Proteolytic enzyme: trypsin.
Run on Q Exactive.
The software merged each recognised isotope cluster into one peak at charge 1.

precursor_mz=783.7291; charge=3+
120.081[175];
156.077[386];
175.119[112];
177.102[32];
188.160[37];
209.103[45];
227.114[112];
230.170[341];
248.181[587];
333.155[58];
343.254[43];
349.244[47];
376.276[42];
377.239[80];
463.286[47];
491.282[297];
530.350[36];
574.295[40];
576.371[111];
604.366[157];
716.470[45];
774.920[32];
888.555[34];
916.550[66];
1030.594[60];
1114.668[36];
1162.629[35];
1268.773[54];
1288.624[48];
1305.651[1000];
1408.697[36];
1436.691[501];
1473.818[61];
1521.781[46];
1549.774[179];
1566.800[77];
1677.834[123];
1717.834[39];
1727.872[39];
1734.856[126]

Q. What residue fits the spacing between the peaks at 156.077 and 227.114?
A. Between the peaks lies a gap of 71.037, matching alanine (A), for which the residue mass is 71.037.

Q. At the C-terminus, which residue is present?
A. Histidine, written H.

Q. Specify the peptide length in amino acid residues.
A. A total of 16 residues.

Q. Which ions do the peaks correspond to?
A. 1305.651 is b7, 1436.691 is b8, 156.077 is y1, 230.170 is tag ion, 1549.774 is b9, 120.081 is Imm-F, 1734.856 is b11, 1677.834 is b10, 227.114 is y2, 916.550 is b4, 1030.594 is b5, 333.155 is internal-QGF, 1288.624 is b7-NH3, 1521.781 is a9, 209.103 is y2-H2O, 716.470 is b2, 1717.834 is b11-NH3, 1408.697 is a8, 888.555 is a4

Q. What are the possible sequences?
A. [TMT6plex]-K[TMT6plex]EAENC[Carbamidomethyl]DMLQGFQLAH
Estimated confidence: 0.99
Close rivals: none

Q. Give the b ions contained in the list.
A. b2, b4, b5, b7, b8, b9, b10 and b11.

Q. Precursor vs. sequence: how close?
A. The theoretical m/z is 783.7292, which gives an error of -0.2 ppm.

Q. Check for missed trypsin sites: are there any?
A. Yes: after K1 (1 in all).